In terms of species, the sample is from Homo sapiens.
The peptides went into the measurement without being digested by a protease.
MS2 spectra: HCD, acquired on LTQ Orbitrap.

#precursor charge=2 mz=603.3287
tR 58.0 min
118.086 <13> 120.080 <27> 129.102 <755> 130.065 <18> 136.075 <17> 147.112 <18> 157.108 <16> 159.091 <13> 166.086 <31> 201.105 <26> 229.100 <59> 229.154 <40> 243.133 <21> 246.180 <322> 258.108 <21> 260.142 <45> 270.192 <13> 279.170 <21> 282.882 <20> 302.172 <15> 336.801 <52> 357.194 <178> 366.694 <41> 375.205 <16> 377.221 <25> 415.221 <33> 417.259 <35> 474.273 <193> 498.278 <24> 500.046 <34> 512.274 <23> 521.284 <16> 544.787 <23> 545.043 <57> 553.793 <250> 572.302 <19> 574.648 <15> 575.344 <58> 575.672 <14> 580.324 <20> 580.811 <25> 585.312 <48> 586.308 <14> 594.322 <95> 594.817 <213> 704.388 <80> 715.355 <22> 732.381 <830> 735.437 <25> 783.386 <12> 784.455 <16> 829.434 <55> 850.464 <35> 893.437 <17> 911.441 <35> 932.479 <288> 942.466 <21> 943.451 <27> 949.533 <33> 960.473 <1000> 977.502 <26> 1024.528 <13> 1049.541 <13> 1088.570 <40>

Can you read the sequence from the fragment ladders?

Taking the precursor at m/z 603.3287 with its charge of 2+, we get a neutral mass of 1204.643 Da.

From the C-terminus, the y series, with water plus one proton (19.018) as its origin:
y1 118.086: +99.068 = V
y2 246.180: +128.094 = K
y3 377.221: +131.041 = M
y4 474.273: +97.052 = P
y? 1049.541: +575.268 = a gap (residues unknown)
From the final y ion to the whole peptide (MH+): 156.11 = R

In the b series, reading runs from the N-terminus and begins at a proton (1.007):
b2 270.192: +269.185 = a gap that fits L/I + R (order open)
b3 417.259: +147.067 = F
b5 732.381: +315.122 = a gap that fits E + W (order open)
b6 829.434: +97.053 = P
b7 960.473: +131.039 = M
b8 1088.570: +128.097 = K
Last b ion to whole peptide (MH+, less water): 99.07 = V

Between the cleavages of b 270.192 and y 1049.541, by the precursor mass: 113.08 = L/I

The steps fix RLF[315.122]PMKV, where a mass stands for residues that they leave open. Read L as L or I.

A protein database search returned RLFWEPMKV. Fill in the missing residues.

315.122 Da is WE, whose residues add up to 315.122.
The peptide's calculated mass is 1204.643 Da.

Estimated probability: 0.99
Labelled peaks:
960.47	b7
732.38	b5
246.18	y2
932.48	a7
594.82	precursor-17^2
474.27	y4
357.19	int. PMK
594.32	precursor-18^2
704.39	a5
229.10	int. PM
829.43	b6
260.14	int. MK
366.69	b5^2
1088.57	b8
229.15	y2-17
417.26	b3
415.22	b6^2
120.08	imm. F
943.45	b7-17
201.11	int. PM-28
377.22	y3
544.79	b8^2
715.36	b5-17
942.47	b7-18
302.17	b4^2
586.31	b4-17
1049.54	y8
118.09	y1
270.19	b2
159.09	imm. W